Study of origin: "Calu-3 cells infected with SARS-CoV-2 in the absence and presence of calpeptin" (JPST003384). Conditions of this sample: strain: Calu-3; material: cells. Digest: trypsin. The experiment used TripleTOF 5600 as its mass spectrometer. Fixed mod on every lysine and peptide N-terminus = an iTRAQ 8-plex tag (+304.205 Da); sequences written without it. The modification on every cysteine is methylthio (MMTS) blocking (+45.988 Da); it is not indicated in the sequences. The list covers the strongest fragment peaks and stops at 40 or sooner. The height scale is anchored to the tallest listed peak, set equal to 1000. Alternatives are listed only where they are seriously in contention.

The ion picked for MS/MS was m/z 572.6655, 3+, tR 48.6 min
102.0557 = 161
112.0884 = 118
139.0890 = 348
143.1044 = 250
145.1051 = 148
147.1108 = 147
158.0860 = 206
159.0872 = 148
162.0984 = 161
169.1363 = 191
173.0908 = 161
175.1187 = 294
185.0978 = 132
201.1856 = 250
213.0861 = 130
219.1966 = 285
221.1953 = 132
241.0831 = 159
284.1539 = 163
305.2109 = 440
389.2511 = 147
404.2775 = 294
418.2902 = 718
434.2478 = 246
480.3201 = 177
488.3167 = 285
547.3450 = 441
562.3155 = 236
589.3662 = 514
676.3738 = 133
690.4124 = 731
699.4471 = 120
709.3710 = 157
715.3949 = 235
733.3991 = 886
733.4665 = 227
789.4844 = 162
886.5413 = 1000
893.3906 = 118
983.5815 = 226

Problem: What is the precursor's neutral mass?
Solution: The neutral mass is 1714.975 Da, from (m/z − 1.00728) × 3.

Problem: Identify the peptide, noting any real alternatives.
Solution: LEEGPPVTTVLTR
Confidence: very strong, 99%
Could also be: none close

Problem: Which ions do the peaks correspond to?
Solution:
886.5413: y8
733.3991: b4
690.4124: y6
418.2902: b1
589.3662: y5
547.3450: b2
305.2109: whole tag
175.1187: y1
488.3167: y4
715.3949: b4-18
983.5815: y9
789.4844: y7
102.0557: Imm-E
389.2511: y3
676.3738: b3